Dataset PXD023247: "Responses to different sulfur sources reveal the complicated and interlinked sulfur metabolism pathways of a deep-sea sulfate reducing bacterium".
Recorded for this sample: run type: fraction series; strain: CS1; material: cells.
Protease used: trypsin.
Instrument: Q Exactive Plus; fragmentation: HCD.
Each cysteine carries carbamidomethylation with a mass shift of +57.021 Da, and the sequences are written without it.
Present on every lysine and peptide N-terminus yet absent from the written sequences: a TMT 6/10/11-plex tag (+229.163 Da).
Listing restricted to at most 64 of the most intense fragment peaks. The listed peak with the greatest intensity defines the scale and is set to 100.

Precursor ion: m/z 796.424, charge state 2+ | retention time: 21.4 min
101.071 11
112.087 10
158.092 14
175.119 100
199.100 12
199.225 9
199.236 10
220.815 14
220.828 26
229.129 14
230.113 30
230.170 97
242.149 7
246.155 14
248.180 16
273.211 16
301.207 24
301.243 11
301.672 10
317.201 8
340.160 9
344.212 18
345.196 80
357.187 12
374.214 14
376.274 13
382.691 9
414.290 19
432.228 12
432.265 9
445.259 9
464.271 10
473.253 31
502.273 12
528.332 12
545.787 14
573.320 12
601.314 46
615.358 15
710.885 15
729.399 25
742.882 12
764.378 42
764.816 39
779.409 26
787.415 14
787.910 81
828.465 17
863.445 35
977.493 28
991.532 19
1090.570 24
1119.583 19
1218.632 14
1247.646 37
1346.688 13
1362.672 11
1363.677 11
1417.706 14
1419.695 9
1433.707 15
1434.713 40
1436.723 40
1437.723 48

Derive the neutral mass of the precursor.
M = (m/z − 1.00728) × 2 = 1590.833 Da.

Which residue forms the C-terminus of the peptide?
Arginine, written R.

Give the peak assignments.
m/z 175.119: y1
m/z 246.155: y2
m/z 374.214: y3
m/z 502.273: y4
m/z 615.358: y5
m/z 729.399: y6
m/z 828.465: y7
m/z 991.532: y8
m/z 1119.583: y9
m/z 1247.646: y10
m/z 345.196: b1
m/z 473.253: b2
m/z 601.314: b3
m/z 764.378: b4
m/z 863.445: b5
m/z 977.493: b6
m/z 1090.570: b7
m/z 1218.632: b8
m/z 1346.688: b9
m/z 158.092: y1-NH3
m/z 229.129: y2-NH3
m/z 357.187: y3-NH3
m/z 317.201: a1
m/z 445.259: a2
m/z 573.320: a3
m/z 787.415: prec-H2O^2
m/z 787.910: prec-NH3^2
m/z 242.149: int. LQ
m/z 101.071: imm Q
m/z 112.087: imm R-NH3
m/z 230.170: tag ion

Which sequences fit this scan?
N(+0.98)QQYVNLQQAR - firm, 99%

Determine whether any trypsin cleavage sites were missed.
The peptide contains none.

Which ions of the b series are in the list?
b1, b2, b3, b4, b5, b6, b7, b8 and b9.

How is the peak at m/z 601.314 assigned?
The signal at m/z 601.314 is annotated b3: the first 3 residues (NQQ), charge 1+.